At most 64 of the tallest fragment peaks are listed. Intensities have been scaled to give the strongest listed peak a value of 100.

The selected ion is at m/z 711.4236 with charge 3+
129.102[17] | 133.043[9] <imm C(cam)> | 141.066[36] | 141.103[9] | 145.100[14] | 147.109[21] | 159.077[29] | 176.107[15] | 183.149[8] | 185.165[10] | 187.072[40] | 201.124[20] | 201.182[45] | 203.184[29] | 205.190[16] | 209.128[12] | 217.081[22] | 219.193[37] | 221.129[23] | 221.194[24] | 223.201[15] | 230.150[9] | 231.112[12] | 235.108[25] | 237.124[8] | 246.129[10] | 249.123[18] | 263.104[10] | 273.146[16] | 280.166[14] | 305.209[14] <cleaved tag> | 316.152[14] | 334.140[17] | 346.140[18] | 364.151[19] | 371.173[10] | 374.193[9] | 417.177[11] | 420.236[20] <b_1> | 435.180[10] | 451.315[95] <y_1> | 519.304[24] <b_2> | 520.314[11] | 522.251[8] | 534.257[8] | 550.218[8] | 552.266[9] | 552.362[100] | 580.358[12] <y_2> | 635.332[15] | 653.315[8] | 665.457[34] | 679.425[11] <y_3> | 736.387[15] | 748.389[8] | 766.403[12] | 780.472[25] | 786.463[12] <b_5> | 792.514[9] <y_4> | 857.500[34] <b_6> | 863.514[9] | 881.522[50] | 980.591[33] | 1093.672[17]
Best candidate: [iTRAQ8plex]-DVPLGAPLC[Carbamidomethyl]IIVEK[iTRAQ8plex] [99%]
Modifications: an iTRAQ 8-plex tag on the N-terminus, carbamidomethylation on C9 and an iTRAQ 8-plex tag on K14
Theoretical neutral mass: 2131.2536 Da
Mass error: -2.2 ppm
Explained intensity: 19%
Bond coverage: 8 of 13
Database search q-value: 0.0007
Observed mass: 2131.249 Da

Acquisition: The analysed material came from Capra hircus. Recorded for this sample: strain: Anhui white goat; material: ovary; itraq mix: prepubertal and pubertal ovaries. Proteolysis was carried out with trypsin. Spectrometer: Q Exactive HF.